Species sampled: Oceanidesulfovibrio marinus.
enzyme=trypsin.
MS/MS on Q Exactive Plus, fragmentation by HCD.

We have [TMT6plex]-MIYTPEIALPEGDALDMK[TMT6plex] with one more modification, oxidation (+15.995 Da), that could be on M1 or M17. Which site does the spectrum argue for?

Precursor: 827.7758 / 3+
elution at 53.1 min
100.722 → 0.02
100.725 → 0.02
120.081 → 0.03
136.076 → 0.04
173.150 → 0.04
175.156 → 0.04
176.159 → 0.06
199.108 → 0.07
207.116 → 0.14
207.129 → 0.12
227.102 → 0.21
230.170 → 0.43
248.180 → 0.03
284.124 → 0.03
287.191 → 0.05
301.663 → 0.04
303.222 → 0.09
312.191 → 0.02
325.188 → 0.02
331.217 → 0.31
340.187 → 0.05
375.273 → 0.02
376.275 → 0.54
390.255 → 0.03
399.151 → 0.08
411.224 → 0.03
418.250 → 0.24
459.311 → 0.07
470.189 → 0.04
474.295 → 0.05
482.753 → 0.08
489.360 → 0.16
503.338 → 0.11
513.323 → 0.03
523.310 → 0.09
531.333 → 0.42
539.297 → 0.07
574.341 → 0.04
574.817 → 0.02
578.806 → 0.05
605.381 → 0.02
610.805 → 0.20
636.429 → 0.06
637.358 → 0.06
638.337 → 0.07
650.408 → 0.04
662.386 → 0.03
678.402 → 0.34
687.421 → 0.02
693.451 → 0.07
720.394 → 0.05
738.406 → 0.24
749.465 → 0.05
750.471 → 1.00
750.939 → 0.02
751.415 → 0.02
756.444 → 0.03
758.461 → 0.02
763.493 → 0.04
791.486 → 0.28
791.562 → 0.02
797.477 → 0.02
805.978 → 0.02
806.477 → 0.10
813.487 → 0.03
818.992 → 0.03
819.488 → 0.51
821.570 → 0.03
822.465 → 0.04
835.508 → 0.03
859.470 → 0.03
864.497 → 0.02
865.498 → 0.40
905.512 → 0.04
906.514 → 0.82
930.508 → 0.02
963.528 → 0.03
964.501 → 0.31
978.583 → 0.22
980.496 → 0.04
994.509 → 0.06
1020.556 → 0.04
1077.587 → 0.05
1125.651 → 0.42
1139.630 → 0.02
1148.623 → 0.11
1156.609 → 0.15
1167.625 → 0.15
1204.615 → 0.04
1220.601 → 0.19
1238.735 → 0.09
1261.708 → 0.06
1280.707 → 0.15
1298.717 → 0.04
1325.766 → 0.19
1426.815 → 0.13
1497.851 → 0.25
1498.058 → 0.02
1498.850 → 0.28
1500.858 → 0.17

site: M17 | peptide: [TMT6plex]-MIYTPEIALPEGDALDM[Oxidation]K[TMT6plex]. The fragment evidence, y9^2 at 610.805, b4 at 738.406 and b6 at 964.501, agrees with M17 but not with M1.

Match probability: 99%
Interpreted peaks: 376.28 = y1; 230.17 = tag ion; 964.50 = b6; 738.41 = b4; 610.81 = y9^2; 1220.60 = y9; 1156.61 = y9-CH4SO; 1148.62 = b8; 523.31 = y2; 459.31 = y2-CH4SO; 638.34 = y3; 1261.71 = b9; 637.36 = b3; 994.51 = y7; 720.39 = b4-H2O; 578.81 = y9-CH4SO^2; 1077.59 = b7; 474.30 = b2; 822.47 = y5; 574.34 = y3-CH4SO; 136.08 = immonium Y; 751.42 = y4; 930.51 = y7-CH4SO; 758.46 = y5-CH4SO; 687.42 = y4-CH4SO